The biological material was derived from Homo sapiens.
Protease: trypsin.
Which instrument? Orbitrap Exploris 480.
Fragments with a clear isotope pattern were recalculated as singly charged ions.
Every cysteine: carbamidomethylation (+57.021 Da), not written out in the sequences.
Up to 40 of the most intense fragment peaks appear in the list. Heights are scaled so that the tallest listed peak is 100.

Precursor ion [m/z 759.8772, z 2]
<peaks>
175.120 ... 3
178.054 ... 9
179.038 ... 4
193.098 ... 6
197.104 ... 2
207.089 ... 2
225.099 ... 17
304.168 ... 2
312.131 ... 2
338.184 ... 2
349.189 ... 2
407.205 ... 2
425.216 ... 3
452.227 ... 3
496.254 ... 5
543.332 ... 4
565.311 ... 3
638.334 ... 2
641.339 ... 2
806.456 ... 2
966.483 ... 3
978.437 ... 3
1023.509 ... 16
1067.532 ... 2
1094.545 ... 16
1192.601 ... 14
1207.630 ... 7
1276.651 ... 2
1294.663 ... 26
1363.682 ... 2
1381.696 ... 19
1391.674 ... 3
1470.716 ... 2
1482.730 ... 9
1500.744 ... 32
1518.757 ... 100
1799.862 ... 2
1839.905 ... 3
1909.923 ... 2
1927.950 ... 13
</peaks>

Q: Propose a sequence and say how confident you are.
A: HSSLAGCQIINYR
Match probability: 0.99

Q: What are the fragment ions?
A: y1 at 175.120 | y2 at 338.184 | y3 at 452.227 | y4 at 565.311 | y6 at 806.456 | y7 at 966.483 | y8 at 1023.509 | y9 at 1094.545 | y10 at 1207.630 | y11 at 1294.663 | y12 at 1381.696 | b2 at 225.099 | b3 at 312.131 | b4 at 425.216 | b5 at 496.254 | b10 at 1067.532 | y11-H2O at 1276.651 | y12-H2O at 1363.682 | b2-H2O at 207.089 | b4-H2O at 407.205 | a2 at 197.104 | p at 1518.757

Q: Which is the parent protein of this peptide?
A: Clathrin heavy chain 1 (CLTC, Q00610), residues 145 to 157.

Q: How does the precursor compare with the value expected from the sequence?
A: The mass error is -0.7 ppm, as the calculated m/z is 759.8777.

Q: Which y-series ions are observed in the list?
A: y1, y2, y3, y4, y6, y7, y8, y9, y10, y11 and y12.